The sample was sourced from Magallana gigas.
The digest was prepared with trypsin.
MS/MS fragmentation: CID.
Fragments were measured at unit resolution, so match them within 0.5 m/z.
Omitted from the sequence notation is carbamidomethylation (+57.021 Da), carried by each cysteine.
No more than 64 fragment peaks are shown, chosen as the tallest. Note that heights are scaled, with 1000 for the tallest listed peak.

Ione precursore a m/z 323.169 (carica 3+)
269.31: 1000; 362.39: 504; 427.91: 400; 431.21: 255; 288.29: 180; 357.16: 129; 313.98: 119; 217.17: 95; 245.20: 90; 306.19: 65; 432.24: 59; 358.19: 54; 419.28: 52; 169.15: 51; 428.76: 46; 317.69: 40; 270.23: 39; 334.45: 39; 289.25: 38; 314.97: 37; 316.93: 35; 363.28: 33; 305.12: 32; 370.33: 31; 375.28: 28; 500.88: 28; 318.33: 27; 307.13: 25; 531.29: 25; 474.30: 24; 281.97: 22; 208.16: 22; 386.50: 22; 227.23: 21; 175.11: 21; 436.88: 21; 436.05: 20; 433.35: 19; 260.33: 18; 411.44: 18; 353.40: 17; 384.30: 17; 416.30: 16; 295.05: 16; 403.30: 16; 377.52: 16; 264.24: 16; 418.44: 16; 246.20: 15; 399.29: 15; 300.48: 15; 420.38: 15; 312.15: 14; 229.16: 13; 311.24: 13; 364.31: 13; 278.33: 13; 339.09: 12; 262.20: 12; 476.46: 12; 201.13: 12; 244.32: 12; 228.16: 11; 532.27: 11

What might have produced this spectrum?
LMADFKDK [probable]

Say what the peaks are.
217.17 a2; 245.20 b2; 269.31 y4(2+); 288.29 a3; 362.39 y6(2+); 427.91 y7(2+); 431.21 b4; 432.24 b4 isotope